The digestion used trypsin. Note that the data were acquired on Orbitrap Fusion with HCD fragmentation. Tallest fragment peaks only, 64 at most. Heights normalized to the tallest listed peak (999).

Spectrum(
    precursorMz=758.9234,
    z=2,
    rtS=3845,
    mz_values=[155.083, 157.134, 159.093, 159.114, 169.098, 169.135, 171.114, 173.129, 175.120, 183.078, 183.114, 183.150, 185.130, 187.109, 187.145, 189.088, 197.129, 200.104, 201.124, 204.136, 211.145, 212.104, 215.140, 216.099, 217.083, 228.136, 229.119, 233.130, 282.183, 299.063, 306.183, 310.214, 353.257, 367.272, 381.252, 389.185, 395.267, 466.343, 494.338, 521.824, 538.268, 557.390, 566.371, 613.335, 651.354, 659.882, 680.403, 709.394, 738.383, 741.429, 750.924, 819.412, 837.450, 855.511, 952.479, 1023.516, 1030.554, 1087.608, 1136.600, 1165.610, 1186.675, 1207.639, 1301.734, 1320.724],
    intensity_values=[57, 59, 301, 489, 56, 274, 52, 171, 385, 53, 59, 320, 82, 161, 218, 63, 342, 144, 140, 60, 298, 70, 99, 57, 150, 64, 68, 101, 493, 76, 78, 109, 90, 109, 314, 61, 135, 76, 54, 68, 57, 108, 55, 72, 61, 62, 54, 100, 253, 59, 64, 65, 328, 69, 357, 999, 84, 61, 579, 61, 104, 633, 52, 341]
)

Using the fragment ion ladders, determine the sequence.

Precursor: m/z 758.9234; charge: 2+; neutral mass: 1515.832 Da.

The y series is read from the C-terminus and starts from water plus a proton (19.018):
y1 175.120: +156.102 = R
y ion 538.268: +363.148 = unidentified residues
y ion 651.354: +113.086 = L/I
y ion 738.383: +87.029 = S
y ion 837.450: +99.067 = V
y ion 952.479: +115.029 = D
y ion 1023.516: +71.037 = A
y ion 1136.600: +113.084 = L/I
y ion 1207.639: +71.039 = A
y ion 1320.724: +113.085 = L/I
Difference between MH+ and the last y ion: 196.12 = a gap that may be P + V (this step gives no order)

b series (read from the N-terminus; start 1.007, a proton):
b2 197.129: +196.122 = a gap that may be P + V (this step gives no order)
b3 310.214: +113.085 = L/I
b4 381.252: +71.038 = A
b5 494.338: +113.086 = L/I
b ion 680.403: +186.065 = a gap that may be W, or A + D, or E + G (this step gives no order)

From these steps alone: {196.122}LALADVSL{363.148}R. Leu and Ile weigh the same, so both are written L.

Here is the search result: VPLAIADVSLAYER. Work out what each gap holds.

196.122 Da is VP, whose residues add up to 196.121.
363.148 Da is AYE, whose residues add up to 363.143.
Peptide mass: 1515.830 Da (calculated).

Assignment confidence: very strong
Interpreted peaks: 157.13 [int LA-CO], 159.11 [int VS-CO], 169.10 [int VS-H2O], 169.14 [a2], 173.13 [int SL-CO], 175.12 [y1], 183.11 [int SL-H2O], 183.15 [int PL-CO], 185.13 [int LA], 187.11 [int VS], 197.13 [b2], 201.12 [int SL], 211.15 [int PL], 282.18 [int PLA], 310.21 [b3], 353.26 [a4], 381.25 [b4], 395.27 [int PLAI], 466.34 [a5], 494.34 [b5], 538.27 [y4], 651.35 [y5], 680.40 [b7], 709.39 [y13 2+], 738.38 [y6], 837.45 [y7], 952.48 [y8], 1023.52 [y9], 1136.60 [y10], 1207.64 [y11], 1320.72 [y12]